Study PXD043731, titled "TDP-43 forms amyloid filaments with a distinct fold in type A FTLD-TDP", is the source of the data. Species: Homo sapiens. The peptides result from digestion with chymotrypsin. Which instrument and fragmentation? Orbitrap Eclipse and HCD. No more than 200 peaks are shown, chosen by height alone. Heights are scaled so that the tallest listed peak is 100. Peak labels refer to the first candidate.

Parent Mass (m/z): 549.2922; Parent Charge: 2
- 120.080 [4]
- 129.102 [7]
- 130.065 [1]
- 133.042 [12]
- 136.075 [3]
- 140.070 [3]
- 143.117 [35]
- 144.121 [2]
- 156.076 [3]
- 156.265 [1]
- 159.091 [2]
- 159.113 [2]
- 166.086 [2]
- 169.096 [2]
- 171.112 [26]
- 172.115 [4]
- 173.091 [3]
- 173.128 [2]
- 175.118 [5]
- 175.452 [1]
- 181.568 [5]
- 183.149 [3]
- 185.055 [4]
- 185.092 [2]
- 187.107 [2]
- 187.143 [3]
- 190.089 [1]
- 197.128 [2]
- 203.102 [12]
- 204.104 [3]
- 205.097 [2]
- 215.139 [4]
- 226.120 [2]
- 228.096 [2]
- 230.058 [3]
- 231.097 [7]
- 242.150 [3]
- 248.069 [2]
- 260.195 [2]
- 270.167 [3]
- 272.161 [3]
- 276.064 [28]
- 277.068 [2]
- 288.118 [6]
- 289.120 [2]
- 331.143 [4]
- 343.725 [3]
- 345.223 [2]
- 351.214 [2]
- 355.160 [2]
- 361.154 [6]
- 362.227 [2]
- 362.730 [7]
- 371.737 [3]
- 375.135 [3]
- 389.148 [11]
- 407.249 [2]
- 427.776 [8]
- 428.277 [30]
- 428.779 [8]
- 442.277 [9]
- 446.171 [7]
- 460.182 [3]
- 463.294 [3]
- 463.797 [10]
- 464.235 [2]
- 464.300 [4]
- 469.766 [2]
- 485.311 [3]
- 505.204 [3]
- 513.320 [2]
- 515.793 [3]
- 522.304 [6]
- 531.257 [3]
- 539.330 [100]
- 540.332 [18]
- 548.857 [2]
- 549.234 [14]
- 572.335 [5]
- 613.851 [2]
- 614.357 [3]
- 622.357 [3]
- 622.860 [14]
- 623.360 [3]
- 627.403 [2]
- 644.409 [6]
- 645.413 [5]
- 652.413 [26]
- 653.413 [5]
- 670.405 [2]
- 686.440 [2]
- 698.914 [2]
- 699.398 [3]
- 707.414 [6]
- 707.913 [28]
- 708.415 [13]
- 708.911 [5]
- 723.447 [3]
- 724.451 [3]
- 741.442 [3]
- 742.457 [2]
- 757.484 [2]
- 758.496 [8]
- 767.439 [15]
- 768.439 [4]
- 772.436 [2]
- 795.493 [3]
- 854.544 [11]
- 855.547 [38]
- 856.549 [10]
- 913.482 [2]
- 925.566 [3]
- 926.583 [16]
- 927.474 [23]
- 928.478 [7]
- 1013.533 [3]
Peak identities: y3+ = 345.223, y4+ = 442.277, y5+ = 539.330, y5++ = 270.167, y6+ = 652.413, y7+ = 767.439, y8+ = 927.474, y8++ = 464.235, b2+ = 171.112, b3+ = 331.143, b4+ = 446.171, y5-NH3+ = 522.304, a2+ = 143.117, PPR internal = 351.214, VC[Carbamidomethyl]D internal = 375.135, C[Carbamidomethyl]DI internal = 389.148, IPPR internal = 464.300, imm(C(cam)) = 133.042, a2+ isotope = 144.121, b2+ isotope = 172.115, y5+ isotope = 540.332, y6+ isotope = 653.413, y7+ isotope = 768.439, y8+ isotope = 928.478
Sequence: AVC[Carbamidomethyl]DIPPRGL - confident, 99%
Formula: C47H80N14O14S
Monoisotopic mass: 1096.5699 Da
Precursor mass error: -0.1 ppm
Share of listed intensity explained: 41%
Cleavages seen: 6 of 9
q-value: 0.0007
Measured neutral mass: 1096.570 Da
Peptide ends: one end was not made by the enzyme
Residues the ladder does not order: A1-V2, R8-L10